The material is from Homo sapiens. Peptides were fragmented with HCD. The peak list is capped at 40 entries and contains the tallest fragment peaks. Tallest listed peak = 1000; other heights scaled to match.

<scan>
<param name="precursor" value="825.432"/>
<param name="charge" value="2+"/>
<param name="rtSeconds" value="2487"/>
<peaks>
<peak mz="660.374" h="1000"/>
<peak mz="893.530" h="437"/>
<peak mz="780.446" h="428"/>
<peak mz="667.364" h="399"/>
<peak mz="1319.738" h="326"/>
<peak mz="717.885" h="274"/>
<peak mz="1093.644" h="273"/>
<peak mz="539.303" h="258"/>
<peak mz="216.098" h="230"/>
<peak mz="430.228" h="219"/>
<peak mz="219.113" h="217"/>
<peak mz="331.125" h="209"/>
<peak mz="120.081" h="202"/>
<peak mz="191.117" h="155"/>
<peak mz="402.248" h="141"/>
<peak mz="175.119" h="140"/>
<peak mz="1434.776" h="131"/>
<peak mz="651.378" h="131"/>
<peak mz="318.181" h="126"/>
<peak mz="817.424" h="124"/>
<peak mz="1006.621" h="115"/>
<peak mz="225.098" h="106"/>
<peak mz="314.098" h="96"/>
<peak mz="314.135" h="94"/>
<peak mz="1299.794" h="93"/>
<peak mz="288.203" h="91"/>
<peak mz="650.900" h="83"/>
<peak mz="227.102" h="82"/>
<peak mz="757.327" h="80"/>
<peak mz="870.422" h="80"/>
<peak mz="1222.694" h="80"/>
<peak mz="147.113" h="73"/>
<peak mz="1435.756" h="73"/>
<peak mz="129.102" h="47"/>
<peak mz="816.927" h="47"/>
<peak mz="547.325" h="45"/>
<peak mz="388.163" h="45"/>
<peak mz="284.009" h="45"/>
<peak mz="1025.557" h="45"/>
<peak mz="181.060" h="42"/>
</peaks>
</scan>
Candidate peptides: {"SQDPESLLLQHNLR": "99%"}
Monoisotopic mass: 1648.8533 Da | Explained intensity: 75% | Bond coverage: 12 of 13 | Species: Homo sapiens | Order taken from the database: S1-Q2
Labelled peaks:
ion	m/z
y1	175.119
b2	216.098
int. PE	227.102
y2	288.203
b3-NH3	314.098
int. PES	314.135
b3	331.125
y3	402.248
y4	539.303
y9^2	547.325
y11-H2O^2	651.378
y11^2	660.374
y5	667.364
y12^2	717.885
b7	757.327
y6	780.446
p-NH3^2	816.927
b8	870.422
y7	893.530
y8	1006.621
y9	1093.644
y10	1222.694
y11	1319.738
y12	1434.776